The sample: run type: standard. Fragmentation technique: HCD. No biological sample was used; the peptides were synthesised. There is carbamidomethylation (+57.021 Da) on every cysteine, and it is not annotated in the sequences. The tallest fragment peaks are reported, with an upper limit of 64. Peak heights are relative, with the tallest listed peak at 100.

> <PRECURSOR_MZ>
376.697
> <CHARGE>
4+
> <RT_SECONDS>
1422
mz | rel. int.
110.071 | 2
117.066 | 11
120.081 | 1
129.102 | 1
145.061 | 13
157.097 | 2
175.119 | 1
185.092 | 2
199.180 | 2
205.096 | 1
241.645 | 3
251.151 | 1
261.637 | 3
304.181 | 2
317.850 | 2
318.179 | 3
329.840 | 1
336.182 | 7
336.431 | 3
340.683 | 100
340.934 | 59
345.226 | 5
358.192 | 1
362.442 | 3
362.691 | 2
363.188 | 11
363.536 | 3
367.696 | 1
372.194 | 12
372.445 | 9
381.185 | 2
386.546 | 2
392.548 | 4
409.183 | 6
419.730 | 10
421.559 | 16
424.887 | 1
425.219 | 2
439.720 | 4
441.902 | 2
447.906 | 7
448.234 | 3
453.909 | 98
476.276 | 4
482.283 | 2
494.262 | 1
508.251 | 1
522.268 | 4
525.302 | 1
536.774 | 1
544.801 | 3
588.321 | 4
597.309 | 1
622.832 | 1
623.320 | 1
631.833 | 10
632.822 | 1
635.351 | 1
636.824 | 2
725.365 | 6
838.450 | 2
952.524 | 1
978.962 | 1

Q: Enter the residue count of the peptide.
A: Peptide length = 15 residues.

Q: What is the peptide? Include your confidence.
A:
1. GSPSSHLLGADHGLR	99%

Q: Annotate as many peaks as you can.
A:
175.119 y1
345.226 y3
482.283 y4
241.645 y4++
597.309 y5
725.365 y7
363.188 y7++
838.450 y8
419.730 y8++
476.276 y9++
317.850 y9+++
544.801 y10++
363.536 y10+++
588.321 y11++
392.548 y11+++
631.833 y12++
421.559 y12+++
453.909 y13+++
340.683 y13++++
362.442 y14++++
145.061 b2
622.832 y12-H2O++
623.320 y12-NH3++
117.066 a2
372.194 precursor-H2O++++
157.097 internal SP-CO
185.092 internal SP
251.151 internal HL
409.183 internal PSSH
522.268 internal PSSHL
635.351 internal PSSHLL
110.071 immonium H
340.934 y13++++ isotope
362.691 y14++++ isotope
372.445 precursor-H2O++++ isotope